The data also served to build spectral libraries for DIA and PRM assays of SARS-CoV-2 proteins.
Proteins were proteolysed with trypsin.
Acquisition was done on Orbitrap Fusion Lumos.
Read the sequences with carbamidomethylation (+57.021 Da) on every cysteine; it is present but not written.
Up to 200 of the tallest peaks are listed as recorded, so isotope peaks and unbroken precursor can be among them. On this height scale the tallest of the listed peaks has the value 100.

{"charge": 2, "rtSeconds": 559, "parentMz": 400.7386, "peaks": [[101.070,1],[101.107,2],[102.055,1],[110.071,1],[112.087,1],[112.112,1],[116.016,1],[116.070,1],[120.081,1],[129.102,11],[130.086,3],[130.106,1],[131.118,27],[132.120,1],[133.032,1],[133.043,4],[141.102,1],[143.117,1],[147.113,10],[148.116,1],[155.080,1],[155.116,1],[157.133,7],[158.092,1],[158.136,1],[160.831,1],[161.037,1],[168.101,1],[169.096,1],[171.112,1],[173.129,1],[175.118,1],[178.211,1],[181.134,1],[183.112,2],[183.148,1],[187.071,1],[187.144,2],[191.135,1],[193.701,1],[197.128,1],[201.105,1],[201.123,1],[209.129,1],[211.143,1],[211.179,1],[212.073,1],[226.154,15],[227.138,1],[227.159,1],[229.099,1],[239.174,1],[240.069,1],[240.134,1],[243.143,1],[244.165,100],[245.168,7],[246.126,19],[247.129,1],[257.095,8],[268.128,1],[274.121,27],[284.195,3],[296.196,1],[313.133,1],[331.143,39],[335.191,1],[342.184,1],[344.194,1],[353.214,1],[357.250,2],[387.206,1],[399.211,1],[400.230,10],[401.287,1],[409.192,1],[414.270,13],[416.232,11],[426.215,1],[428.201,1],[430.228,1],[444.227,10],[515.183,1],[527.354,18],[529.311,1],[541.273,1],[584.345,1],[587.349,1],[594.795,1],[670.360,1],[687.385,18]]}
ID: LCIGIPK - confident
Molecular formula: C36H65N9O9S
Monoisotopic mass: 799.4626 Da
Labelled peaks:
- 101.107: Imm-K
- 129.102: y1-18
- 130.086: y1-17
- 130.106: y1-18 M+1
- 133.043: Imm-C(cam)
- 143.117: int IG-28
- 147.113: y1
- 148.116: y1 M+1
- 171.112: int IG
- 183.148: int IP-28
- 211.143: int IP
- 226.154: y2-18
- 227.138: y2-17
- 227.159: y2-18 M+1
- 244.165: y2
- 245.168: y2 M+1
- 246.126: a2
- 247.129: a2 M+1
- 274.121: b2
- 284.195: int IGI
- 331.143: int CIG
- 344.194: y6(2+)
- 357.250: y3
- 387.206: b3
- 414.270: y4
- 416.232: a4
- 426.215: b4-18
- 444.227: b4
- 527.354: y5
- 670.360: y6-17
- 687.385: y6